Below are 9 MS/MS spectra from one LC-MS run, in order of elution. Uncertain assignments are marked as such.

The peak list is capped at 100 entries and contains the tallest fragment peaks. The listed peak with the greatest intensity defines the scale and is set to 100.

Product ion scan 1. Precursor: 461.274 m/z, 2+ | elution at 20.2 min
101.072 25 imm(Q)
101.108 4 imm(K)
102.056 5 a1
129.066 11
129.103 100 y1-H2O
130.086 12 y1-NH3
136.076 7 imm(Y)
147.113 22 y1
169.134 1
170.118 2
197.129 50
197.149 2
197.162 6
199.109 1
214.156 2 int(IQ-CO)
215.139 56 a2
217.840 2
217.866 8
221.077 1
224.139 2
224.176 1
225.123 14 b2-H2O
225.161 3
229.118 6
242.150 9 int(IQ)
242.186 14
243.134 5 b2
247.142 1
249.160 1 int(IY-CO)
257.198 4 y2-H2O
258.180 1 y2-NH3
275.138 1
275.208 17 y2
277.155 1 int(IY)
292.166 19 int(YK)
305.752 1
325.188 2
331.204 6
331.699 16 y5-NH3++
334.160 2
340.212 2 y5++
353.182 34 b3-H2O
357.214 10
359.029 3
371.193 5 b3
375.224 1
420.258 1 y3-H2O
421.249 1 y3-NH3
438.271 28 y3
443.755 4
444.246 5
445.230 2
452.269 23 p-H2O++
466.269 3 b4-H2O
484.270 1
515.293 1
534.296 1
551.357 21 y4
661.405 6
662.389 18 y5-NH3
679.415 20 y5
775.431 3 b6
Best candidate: EIQIYKK [0.80]; alternatively something unlisted [0.20]

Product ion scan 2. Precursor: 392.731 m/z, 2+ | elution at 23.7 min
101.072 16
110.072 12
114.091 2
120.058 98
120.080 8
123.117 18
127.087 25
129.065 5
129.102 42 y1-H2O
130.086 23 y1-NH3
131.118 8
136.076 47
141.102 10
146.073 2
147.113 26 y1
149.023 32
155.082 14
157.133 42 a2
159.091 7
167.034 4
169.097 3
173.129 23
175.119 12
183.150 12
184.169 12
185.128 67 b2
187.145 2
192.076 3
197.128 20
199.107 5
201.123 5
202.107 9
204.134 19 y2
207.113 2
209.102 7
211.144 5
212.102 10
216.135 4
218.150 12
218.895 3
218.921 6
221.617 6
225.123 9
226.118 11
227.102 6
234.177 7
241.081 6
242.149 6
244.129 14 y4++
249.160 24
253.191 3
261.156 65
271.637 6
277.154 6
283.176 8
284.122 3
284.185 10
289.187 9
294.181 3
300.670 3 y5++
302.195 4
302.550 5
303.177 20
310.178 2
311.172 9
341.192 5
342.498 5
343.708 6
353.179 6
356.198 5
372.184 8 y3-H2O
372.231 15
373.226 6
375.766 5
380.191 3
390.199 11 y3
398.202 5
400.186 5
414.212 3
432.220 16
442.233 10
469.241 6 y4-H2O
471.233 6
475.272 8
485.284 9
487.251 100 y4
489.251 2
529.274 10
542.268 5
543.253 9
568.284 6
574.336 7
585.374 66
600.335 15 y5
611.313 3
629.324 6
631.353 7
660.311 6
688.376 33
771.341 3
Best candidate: LAIPE(+57.02)GK [0.70]; alternatively something unlisted [0.30]

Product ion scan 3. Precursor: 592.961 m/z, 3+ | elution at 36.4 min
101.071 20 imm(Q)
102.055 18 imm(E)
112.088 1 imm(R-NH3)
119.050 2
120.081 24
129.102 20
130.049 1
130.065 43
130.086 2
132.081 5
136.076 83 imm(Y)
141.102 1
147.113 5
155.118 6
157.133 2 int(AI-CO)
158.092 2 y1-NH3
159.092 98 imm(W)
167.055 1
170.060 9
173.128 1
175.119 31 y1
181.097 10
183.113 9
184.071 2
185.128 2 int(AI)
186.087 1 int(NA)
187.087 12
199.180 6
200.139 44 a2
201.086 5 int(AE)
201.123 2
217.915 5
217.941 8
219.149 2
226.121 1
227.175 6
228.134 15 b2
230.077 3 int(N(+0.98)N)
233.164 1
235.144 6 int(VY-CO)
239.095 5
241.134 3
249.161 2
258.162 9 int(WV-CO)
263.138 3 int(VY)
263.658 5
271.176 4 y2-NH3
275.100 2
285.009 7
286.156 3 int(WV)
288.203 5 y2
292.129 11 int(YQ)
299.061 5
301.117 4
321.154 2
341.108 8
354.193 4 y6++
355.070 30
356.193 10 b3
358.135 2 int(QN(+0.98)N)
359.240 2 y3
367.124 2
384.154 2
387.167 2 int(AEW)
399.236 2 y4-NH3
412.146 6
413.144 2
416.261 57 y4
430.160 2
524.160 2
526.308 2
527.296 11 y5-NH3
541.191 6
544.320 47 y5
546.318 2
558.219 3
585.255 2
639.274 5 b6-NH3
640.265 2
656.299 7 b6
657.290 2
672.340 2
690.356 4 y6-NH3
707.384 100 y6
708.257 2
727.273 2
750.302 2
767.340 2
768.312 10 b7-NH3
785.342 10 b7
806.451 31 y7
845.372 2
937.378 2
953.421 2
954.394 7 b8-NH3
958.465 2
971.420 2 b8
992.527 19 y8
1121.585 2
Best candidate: NLQN(+0.98)NAEWVYQGAIR [0.55]; alternatively NLQNN(+0.98)AEWVYQGAIR [0.40]
Protein match: Apolipoprotein B-100 (APOB, P04114) | Taxon: Homo sapiens

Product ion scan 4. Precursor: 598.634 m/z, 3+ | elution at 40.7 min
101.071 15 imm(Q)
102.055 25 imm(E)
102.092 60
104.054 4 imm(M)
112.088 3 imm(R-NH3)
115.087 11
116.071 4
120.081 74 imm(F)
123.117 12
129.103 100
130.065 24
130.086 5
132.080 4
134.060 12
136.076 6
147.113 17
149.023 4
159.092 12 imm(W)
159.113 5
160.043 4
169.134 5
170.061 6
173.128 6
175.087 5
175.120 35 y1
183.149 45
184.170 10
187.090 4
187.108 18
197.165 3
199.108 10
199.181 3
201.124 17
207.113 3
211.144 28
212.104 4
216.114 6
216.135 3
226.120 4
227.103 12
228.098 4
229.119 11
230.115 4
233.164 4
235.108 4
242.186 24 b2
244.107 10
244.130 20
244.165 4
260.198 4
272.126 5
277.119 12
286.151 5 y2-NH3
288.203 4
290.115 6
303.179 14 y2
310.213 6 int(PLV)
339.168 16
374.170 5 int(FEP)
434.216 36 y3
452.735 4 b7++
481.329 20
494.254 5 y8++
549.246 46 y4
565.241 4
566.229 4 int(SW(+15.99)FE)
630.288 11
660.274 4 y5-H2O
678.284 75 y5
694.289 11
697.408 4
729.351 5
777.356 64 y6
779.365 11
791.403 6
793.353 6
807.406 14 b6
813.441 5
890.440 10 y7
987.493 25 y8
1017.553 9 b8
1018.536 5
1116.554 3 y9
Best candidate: LKSW(+15.99)FEPLVEDMQR [0.70]; alternatively something unlisted [0.30]

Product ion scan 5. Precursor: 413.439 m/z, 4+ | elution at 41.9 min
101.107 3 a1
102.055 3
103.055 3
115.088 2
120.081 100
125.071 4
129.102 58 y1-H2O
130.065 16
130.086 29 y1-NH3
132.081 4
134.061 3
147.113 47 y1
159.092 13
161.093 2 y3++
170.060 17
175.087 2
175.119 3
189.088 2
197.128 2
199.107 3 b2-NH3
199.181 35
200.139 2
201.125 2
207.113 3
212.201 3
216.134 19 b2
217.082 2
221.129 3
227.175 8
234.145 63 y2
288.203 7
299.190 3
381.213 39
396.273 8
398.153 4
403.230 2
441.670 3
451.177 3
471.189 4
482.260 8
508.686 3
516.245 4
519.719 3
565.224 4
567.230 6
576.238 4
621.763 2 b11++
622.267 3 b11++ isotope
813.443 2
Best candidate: KSSYM(+15.99)QDSAIDSSSK selected as M+1 [0.30]; alternatively something unlisted [0.70]

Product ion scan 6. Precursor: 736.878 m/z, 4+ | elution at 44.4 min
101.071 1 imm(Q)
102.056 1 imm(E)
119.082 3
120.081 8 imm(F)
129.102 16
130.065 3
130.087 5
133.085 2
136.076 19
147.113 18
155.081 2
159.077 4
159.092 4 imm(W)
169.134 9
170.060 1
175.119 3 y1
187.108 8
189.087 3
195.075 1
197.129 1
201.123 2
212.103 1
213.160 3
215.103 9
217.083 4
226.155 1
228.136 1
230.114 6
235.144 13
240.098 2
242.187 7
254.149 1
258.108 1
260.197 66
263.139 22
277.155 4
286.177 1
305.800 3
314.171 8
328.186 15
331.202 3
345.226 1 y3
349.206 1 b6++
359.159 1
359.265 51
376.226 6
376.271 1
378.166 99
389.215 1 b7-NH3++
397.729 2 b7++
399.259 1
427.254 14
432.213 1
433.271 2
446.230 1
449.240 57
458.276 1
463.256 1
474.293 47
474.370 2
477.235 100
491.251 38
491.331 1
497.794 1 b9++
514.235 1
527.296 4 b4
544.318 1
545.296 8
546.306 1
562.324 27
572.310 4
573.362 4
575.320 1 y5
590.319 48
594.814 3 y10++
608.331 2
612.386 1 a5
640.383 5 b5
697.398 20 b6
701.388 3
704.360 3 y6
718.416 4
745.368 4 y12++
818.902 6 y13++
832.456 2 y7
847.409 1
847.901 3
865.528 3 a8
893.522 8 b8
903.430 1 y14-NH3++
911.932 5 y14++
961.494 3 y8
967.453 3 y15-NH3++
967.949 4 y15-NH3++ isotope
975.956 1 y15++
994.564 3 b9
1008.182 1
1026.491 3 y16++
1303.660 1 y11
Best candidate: LREQLGPVTQE(+57.02)FWDNLEKETEGLR [0.40]; alternatively something unlisted [0.60]

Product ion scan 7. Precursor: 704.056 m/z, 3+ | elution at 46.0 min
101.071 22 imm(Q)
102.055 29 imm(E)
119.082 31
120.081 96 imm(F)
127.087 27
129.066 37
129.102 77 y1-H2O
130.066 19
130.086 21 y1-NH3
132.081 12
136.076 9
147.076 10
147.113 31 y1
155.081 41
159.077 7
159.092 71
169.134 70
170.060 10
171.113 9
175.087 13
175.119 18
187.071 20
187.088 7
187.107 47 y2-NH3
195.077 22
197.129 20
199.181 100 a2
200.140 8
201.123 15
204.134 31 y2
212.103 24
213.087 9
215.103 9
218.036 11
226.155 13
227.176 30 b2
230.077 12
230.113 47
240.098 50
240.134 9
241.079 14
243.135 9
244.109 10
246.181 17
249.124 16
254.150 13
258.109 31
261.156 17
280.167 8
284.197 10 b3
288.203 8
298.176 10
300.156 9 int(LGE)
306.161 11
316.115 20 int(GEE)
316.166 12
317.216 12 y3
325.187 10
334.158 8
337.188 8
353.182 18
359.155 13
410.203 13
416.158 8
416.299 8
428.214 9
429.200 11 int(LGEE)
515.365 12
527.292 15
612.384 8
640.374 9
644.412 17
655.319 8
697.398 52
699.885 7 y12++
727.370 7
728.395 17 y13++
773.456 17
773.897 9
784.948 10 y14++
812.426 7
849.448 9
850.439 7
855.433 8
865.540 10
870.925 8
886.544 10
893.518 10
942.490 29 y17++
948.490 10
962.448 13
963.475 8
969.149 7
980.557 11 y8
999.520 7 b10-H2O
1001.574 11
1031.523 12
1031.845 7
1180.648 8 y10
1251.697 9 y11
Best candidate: ILGEELGFASLH(+57.02)DLQLLGK [0.55]; alternatively ILGEELGFASLHD(+57.02)LQLLGK [0.15]; alternatively something unlisted [0.30]

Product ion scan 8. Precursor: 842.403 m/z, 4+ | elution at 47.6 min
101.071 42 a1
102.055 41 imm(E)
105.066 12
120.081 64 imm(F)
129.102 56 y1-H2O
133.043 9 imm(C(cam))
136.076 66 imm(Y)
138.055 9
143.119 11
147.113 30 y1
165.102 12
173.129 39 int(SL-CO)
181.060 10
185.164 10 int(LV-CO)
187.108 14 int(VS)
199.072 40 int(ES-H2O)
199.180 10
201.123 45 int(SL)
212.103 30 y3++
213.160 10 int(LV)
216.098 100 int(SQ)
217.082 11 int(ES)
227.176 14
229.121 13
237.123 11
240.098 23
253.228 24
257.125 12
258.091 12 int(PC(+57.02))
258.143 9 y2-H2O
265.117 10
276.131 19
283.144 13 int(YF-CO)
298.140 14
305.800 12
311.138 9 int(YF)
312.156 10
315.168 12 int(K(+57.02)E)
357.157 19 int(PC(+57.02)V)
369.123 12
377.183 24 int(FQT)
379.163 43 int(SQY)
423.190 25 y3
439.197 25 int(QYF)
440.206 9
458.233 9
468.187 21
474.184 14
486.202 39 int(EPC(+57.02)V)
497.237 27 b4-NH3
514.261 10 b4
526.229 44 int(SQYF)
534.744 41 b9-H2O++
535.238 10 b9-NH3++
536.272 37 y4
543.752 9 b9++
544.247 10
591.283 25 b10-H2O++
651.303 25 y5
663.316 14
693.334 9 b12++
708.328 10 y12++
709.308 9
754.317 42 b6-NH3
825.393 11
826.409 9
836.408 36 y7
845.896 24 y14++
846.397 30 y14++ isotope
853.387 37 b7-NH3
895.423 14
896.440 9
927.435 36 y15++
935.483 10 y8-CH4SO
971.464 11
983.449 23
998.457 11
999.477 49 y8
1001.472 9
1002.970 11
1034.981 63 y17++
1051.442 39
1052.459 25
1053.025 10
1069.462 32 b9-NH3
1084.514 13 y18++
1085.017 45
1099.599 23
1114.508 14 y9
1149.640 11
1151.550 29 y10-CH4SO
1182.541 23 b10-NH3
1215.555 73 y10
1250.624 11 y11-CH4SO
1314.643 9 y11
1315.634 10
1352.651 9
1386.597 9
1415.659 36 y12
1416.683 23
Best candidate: QAK(+57.02)EPC(+57.02)VESLVSQYFQTVTDYGKDLM(+15.99)EK [0.10]; alternatively (+57.02)-QAKEPC(+57.02)VESLVSQYFQTVTDYGKDLM(+15.99)EK [0.10]; alternatively QAKE(+57.02)PC(+57.02)VESLVSQYFQTVTDYGKDLM(+15.99)EK [0.05]; alternatively something unlisted [0.75]

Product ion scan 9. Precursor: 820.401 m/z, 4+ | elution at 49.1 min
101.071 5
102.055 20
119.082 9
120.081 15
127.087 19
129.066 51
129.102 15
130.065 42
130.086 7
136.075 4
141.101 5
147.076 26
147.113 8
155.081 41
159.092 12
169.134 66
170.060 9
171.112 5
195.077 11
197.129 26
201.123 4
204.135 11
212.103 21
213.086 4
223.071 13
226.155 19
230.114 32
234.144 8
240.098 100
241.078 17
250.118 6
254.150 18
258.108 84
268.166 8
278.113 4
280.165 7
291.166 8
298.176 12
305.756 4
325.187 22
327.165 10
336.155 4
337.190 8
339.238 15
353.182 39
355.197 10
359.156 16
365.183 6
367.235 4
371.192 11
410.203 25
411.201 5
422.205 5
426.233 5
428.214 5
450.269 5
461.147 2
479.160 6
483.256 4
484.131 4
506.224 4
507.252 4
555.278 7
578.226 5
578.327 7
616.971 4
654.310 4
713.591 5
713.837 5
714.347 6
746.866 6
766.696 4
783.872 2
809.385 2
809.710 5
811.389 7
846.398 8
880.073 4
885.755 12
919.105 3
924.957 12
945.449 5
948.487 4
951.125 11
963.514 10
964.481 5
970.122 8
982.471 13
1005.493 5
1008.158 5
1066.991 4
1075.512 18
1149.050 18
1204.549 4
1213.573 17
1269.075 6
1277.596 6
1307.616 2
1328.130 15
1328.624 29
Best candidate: unknown

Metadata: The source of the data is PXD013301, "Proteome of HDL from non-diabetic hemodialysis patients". In terms of species, the sample is from Homo sapiens. The study characterises the protein composition of HDL particles isolated from plasma of non-diabetic hemodialysis patients and compares it with HDL from healthy potential kidney donors. Label-free quantification identifies HDL proteins that are more or less abundant in hemodialysis patients. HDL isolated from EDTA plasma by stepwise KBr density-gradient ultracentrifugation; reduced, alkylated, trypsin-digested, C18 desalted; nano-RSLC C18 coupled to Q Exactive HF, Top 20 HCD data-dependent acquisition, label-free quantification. Sample conditions: material: HDL from plasma; clinical group: hemodialysis, non-diabetic. Protease for the digest: trypsin.